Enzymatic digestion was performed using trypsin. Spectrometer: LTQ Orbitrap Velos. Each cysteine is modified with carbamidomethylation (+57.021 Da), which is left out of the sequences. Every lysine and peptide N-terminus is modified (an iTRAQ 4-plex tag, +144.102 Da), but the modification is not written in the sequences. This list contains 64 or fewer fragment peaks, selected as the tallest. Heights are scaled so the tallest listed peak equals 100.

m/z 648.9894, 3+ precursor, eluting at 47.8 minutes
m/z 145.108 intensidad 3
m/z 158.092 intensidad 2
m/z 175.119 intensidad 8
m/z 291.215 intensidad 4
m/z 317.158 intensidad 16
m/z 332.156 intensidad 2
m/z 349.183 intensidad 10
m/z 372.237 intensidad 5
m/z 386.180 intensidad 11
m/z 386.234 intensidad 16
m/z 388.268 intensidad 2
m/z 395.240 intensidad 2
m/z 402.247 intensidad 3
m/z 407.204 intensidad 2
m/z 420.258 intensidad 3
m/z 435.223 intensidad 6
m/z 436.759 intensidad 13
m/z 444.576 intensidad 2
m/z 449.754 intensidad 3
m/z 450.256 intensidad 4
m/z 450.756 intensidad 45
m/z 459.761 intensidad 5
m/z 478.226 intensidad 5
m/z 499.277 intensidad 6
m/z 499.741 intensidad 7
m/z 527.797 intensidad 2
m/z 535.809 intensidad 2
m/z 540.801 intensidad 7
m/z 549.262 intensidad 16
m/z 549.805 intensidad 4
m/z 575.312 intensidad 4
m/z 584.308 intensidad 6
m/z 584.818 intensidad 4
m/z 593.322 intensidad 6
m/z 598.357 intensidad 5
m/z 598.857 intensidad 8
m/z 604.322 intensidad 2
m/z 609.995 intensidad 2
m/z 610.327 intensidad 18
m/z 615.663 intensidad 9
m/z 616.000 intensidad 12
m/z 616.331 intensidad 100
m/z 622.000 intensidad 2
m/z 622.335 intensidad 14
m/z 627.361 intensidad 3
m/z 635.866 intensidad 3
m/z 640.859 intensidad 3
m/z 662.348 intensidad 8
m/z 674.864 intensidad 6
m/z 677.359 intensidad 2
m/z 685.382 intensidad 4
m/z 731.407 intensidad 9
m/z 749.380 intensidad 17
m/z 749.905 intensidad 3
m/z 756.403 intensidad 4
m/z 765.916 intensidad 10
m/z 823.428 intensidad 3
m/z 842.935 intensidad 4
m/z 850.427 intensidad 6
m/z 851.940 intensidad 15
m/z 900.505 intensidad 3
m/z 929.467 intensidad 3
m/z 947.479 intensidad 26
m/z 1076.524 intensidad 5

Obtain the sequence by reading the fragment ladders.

Precursor record: m/z 648.9894 | charge 3+ | neutral mass 1943.946 Da.

y ions in order from the C-terminus, measured from water plus a proton (19.018):
y1 175.119: +156.101 = R
y3 349.183: +174.064 = a gap consistent with S + S
y4 478.226: +129.043 = E
y5 549.262: +71.036 = A
y6 662.348: +113.086 = L/I
y7 749.380: +87.032 = S
y8 850.427: +101.047 = T
y9 947.479: +97.052 = P
y10 1076.524: +129.045 = E
Step from the last y ion to MH+: 868.43 = a gap (residues unknown)

Sequence with mass gaps: [868.43]EPTSLAE[174.064]R. I and L are not distinguished.

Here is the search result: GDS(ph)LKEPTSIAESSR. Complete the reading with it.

(itraq4)-GDS(ph)LK(itraq4) accounts for the 868.43 gap (calc. 868.430).
SS accounts for the 174.064 gap (calc. 174.064).
Whole peptide: calculated 1943.944 Da, measured 1943.946.

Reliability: secure
Matched peaks:
mz,ion
175.119,y1
349.183,y3
478.226,y4
549.262,y5
662.348,y6
749.380,y7
850.427,y8
947.479,y9
1076.524,y10
674.864,y11(2+)
731.407,y12(2+)
317.158,b2
435.223,b5(2+)
499.741,b6(2+)
158.092,y1-NH3
332.156,y3-NH3
929.467,y9-H2O
765.916,y13-H3PO4(2+)
823.428,y14-H3PO4(2+)
386.180,b3-H3PO4
386.234,b5-H3PO4(2+)
900.505,b6-H3PO4
450.756,b6-H3PO4(2+)
549.805,b8-H3PO4(2+)
593.322,b9-H3PO4(2+)
685.382,b11-H3PO4(2+)
749.905,b12-H3PO4(2+)
616.331,prec-H3PO4(3+)
402.247,internal KE
145.108,whole tag